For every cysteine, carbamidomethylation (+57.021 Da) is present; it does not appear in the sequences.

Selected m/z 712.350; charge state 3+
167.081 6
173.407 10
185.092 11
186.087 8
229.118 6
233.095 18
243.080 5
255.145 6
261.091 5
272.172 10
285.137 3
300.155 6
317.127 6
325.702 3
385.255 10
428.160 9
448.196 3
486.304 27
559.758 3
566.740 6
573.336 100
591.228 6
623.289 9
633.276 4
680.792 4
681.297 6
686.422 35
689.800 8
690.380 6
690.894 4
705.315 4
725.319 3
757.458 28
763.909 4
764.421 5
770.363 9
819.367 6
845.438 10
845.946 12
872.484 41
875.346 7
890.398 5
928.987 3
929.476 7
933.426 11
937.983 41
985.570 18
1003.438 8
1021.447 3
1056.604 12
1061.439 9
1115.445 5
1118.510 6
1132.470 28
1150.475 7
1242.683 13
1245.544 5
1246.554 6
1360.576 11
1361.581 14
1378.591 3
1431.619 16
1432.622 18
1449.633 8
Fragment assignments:
int. GQ	186.087
int. LN(deam)	229.118
a2	233.095
b2-H2O	243.080
y2-NH3	255.145
b2	261.091
y2	272.172
int. FH	285.137
int. ALN(deam)	300.155
int. MGQ	317.127
y3	385.255
b4-H2O	428.160
int. YFH	448.196
y4	486.304
b9-H2O^2+	566.740
y5	573.336
b5-H2O	591.228
b11-H2O^2+	680.792
y6	686.422
b11^2+	689.800
y12^2+	690.380
b12^2+	725.319
y7	757.458
y13^2+	763.909
y14^2+	845.438
y14^2+ M+1	845.946
y8	872.484
b7-H2O	875.346
y16-H2O^2+	928.987
y16-NH3^2+	929.476
y16^2+	937.983
y9	985.570
y10	1056.604
b8-H2O	1061.439
b9-H2O	1132.470
b9	1150.475
y11	1242.683
b10-H2O	1245.544
b10-H2O M+1	1246.554
b11-H2O	1360.576
b11-H2O M+1	1361.581
b11	1378.591
b12-H2O	1431.619
b12-H2O M+1	1432.622
b12	1449.633
Ranked matches:
- EMGQYFHWALN(deam)ALSTLPR (prob. 0.99)
Modifications: deamidation on N11
Elemental formula: C98H143N25O27S
Explained intensity: 84%
Backbone bonds with an ion: 14 of 17
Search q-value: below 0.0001
Measured neutral mass: 2134.028 Da

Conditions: Biological source: Ferrimicrobium acidiphilum DSM 19497. Sample details: strain: DSM 19497; material: cells. Proteins were cut into peptides with trypsin. Spectra were acquired by HCD fragmentation; the instrument was Orbitrap Fusion.